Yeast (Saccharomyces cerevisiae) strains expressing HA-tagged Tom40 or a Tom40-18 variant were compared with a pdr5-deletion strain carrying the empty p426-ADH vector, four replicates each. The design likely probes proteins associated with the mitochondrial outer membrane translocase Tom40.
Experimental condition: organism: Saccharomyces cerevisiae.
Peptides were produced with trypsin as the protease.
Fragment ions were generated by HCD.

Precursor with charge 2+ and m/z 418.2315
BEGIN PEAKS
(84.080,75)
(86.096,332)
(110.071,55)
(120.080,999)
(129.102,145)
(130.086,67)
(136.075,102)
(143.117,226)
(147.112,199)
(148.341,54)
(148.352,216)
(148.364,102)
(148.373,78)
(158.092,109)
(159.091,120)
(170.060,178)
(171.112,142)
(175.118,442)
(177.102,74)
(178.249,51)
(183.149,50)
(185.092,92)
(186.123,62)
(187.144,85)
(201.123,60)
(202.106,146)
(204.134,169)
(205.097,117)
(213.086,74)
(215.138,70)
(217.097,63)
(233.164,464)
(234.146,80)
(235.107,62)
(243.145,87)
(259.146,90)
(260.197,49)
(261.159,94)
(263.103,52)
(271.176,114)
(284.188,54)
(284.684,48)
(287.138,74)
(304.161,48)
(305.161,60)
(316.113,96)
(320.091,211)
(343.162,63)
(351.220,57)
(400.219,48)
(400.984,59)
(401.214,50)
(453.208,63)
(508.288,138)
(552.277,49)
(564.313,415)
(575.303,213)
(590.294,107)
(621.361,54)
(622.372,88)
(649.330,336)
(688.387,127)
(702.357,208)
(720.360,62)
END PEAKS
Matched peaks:
147.112 y1
260.197 y2
575.303 y5
688.387 y6
261.159 b2
129.102 y1-H2O
130.086 y1-NH3
243.145 b2-H2O
233.164 a2
316.113 internal EDA
84.080 immonium K-NH3
86.096 immonium L/I
120.080 immonium F
Ranked matches:
  FLEDAIK, probability 0.40
  FIEDAIK, probability 0.40
These differ only by I and L, which have the same mass.